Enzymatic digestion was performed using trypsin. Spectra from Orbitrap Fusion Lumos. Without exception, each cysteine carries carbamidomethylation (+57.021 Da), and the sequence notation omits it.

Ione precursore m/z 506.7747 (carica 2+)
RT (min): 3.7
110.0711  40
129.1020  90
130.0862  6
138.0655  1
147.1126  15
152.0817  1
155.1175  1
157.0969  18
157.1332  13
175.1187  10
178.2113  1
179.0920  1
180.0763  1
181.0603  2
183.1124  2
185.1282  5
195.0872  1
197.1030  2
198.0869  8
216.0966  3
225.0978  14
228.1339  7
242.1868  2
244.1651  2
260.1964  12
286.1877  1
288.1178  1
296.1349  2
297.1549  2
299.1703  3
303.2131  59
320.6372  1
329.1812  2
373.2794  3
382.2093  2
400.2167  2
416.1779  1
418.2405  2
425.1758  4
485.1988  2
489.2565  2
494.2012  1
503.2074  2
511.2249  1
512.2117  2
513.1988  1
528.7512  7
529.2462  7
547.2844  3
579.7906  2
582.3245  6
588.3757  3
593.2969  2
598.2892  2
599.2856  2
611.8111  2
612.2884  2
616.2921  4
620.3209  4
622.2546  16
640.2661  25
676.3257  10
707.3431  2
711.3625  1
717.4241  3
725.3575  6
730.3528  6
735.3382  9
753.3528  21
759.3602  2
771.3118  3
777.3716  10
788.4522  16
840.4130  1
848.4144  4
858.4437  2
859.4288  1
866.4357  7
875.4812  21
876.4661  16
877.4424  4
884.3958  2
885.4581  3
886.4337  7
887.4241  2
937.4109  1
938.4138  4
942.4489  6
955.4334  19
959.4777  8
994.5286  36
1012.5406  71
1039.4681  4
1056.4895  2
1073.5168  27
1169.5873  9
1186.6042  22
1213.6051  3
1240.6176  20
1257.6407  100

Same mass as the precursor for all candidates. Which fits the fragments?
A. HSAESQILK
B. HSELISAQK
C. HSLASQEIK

A - HSAESQILK. Number of matched b and y ions: 14 for A, 5 for B and 7 for C.

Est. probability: 0.99
Fragment ions: y1 147.1126 | y2 260.1964 | y3 373.2794 | y5 588.3757 | y7 788.4522 | y8 875.4812 | b2 225.0978 | b3 296.1349 | b4 425.1758 | b5 512.2117 | b6 640.2661 | b6 2+ 320.6372 | b7 753.3528 | b8 866.4357 | y1-H2O 129.1020 | y1-NH3 130.0862 | y2-H2O 242.1868 | b5-H2O 494.2012 | b6-H2O 622.2546 | b7-H2O 735.3382 | b8-H2O 848.4144 | a2 197.1030 | a7 725.3575 | precursor 1012.5406 | internal-SAE 288.1178 | internal-SQI 329.1812 | internal-AESQ 416.1779 | immonium H 110.0711